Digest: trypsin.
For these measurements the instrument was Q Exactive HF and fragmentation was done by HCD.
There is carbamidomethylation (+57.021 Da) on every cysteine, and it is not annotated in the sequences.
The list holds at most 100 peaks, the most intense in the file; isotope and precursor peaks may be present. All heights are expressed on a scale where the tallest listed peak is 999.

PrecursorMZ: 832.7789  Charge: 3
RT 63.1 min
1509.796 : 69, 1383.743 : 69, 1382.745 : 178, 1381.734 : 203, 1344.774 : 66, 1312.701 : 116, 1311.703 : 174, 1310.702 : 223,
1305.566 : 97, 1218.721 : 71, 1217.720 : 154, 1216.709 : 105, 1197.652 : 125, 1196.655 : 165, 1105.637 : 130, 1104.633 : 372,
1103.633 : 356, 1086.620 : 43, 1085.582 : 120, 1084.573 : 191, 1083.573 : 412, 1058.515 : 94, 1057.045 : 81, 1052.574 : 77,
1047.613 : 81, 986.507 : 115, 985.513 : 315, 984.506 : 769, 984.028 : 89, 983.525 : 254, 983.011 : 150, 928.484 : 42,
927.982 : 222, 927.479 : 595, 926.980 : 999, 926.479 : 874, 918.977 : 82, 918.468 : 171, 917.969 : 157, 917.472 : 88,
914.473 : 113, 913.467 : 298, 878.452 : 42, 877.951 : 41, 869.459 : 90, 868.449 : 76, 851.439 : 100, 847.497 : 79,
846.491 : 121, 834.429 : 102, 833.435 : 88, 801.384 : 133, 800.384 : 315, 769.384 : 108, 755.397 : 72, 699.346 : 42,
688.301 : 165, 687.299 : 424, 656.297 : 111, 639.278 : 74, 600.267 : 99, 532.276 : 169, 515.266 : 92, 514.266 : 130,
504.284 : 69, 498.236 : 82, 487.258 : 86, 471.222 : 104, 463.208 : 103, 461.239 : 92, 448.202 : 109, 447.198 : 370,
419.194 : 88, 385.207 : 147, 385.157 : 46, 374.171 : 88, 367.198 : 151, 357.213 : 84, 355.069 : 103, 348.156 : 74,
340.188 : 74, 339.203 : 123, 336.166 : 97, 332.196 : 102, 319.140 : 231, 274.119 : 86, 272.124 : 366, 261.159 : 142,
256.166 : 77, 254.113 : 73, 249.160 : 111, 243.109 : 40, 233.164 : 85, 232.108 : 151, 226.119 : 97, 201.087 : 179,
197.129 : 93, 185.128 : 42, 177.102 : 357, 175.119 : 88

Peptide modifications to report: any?
None.

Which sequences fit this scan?
EAALFLPSGTQANLVALLSHCQR
Conf.: highly likely
Lower-ranked matches: -

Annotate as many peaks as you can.
926.980,y(17) 2+ iso1
926.479,y(17) 2+
984.506,y(8)
927.479,y(17) 2+ iso2
687.299,y(5)
1083.573,y(9)
272.124,b(3)
800.384,y(6)
985.513,y(8) iso1
913.467,y(7)
1310.702,y(11)
927.982,y(17) 2+ iso3
1381.734,y(12)
1084.573,y(9) iso1
201.087,b(2)
1382.745,y(12) iso1
1311.703,y(11) iso1
918.468,y(17)-NH3 2+ iso1
532.276,b(5)
688.301,y(5) iso1
1196.655,y(10)
917.969,y(17)-NH3 2+
232.108,y(3) 2+
367.198,b(4)-H2O
983.011,y(18) 2+
385.207,b(4)
261.159,internal-LF
801.384,y(6) iso1
514.266,b(5)-H2O
1197.652,y(10) iso1
1085.582,y(9) iso2
1312.701,y(11) iso2
914.473,y(7) iso1
471.222,internal-PSGTQ
463.208,y(3)
332.196,internal-ALF
834.429,y(15) 2+
600.267,y(4)
515.266,b(5)-H2O iso1
175.119,y(1)
917.472,y(17)-H2O 2+
233.164,internal-LF-CO
357.213,a(4)
918.977,y(17)-NH3 2+ iso2
256.166,internal-AAL
868.449,b(9)-H2O
254.113,b(3)-H2O
755.397,y(13) 2+
504.284,a(5)
1383.743,y(12) iso2
1509.796,y(13)
878.452,y(16) 2+ iso1
185.128,internal-AL
877.951,y(16) 2+

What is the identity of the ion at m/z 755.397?
The ion y(13) 2+ gives the peak at m/z 755.397; it corresponds to the last 13 residues (QANLVALLSHCQR), charge 2+.

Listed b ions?
b2, b3, b4 and b5.

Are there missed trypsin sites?
No site was missed.